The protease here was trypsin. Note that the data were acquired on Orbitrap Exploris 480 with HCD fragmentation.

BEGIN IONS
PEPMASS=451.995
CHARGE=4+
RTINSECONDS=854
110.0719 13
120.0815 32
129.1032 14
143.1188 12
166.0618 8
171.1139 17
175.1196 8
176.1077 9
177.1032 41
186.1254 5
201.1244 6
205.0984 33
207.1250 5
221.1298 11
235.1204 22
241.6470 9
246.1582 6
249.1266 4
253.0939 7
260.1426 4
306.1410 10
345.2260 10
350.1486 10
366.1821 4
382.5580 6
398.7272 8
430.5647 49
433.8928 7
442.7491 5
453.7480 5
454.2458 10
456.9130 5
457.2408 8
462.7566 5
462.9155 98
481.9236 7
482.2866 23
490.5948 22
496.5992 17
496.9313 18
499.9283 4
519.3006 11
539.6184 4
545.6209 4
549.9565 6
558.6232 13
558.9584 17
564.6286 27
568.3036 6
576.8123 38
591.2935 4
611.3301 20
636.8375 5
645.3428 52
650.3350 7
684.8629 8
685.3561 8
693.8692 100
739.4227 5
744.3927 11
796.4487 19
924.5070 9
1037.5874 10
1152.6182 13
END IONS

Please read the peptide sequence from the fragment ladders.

The neutral mass calculated from the precursor m/z 451.995 and charge 4+ is 1803.951 Da.

The y series goes from the C-terminus, and its starting value is water plus a proton (19.018):
y1 175.1196: +156.1018 = R
y2 246.1582: +71.0386 = A
y3 345.2260: +99.0678 = V
y4 482.2866: +137.0606 = H
y5 611.3301: +129.0435 = E
y6 739.4227: +128.0926 = K
y7 796.4487: +57.0260 = G
y8 924.5070: +128.0583 = Q
y9 1037.5874: +113.0804 = L/I
y10 1152.6182: +115.0308 = D
Remaining mass between the last y ion and MH+: 652.34 = a gap (residues unknown)

Together the steps give {652.34}DLQGKEHVAR, with each open stretch written as its mass. L is written for L/I.

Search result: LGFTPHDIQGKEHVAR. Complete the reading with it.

652.34 = LGFTPH (calculated 652.333)
Its calculated mass is 1803.938 Da, and the precursor gives 1803.951.

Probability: 99%
Assigned peaks: 110.0719 is immonium H | 120.0815 is immonium F | 143.1188 is a2 | 171.1139 is b2 | 175.1196 is y1 | 177.1032 is GF-28 internal | 186.1254 is GK internal | 205.0984 is GF internal | 207.1250 is PH-28 internal | 221.1298 is FT-28 internal | 235.1204 is PH internal | 241.6470 is y4^2 | 246.1582 is y2 | 249.1266 is FT internal | 253.0939 is HD internal | 345.2260 is y3 | 350.1486 is PHD internal | 366.1821 is HDI internal | 398.7272 is y7^2 | 430.5647 is y11^3 | 453.7480 is y8-18^2 | 454.2458 is y8-17^2 | 462.7566 is y8^2 | 462.9155 is y12^3 | 482.2866 is y4 | 496.5992 is y13^3 | 496.9313 is y13^3 M+1 | 519.3006 is y9^2 | 545.6209 is y14^3 | 564.6286 is y15^3 | 568.3036 is y10-17^2 | 576.8123 is y10^2 | 591.2935 is PHDIQ internal | 611.3301 is y5 | 645.3428 is y11^2 | 684.8629 is y12-18^2 | 685.3561 is y12-17^2 | 693.8692 is y12^2 | 739.4227 is y6 | 744.3927 is y13^2 | 796.4487 is y7 | 924.5070 is y8 | 1037.5874 is y9 | 1152.6182 is y10